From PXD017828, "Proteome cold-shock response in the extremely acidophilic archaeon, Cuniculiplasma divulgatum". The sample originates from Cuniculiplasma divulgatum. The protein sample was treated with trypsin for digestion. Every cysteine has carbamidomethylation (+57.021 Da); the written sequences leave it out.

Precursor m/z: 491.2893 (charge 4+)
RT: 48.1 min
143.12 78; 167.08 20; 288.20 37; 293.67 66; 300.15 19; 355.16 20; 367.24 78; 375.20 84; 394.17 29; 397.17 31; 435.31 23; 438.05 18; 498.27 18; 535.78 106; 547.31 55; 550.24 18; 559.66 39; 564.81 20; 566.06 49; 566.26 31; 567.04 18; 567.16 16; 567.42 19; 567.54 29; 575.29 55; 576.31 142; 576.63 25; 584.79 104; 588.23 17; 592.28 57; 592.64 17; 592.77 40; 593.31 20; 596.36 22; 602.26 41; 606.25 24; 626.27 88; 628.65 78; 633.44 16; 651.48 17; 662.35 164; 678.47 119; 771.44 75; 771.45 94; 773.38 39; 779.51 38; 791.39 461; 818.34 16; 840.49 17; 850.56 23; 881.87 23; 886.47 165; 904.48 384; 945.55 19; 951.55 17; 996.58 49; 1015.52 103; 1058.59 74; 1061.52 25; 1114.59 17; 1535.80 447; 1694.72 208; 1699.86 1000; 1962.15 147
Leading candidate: IRRPLIVVEDGKPNISR (90%)
PTMs: none
Chemical formula: C86H152N28O24
Theoretical neutral mass: 1961.1534 Da
Precursor mass error: -12.9 ppm
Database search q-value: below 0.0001
Neutral mass: 1961.128 Da
Order not shown by the fragments: I1-V7, G11-K12, P13-R17
Peaks accounted for: y5++ = 293.67, y7 +GK = 771.45, y8 +D = 886.47, y9 +E = 1015.52, y10 +V = 1114.59, b10++ = 596.36, p = 1962.15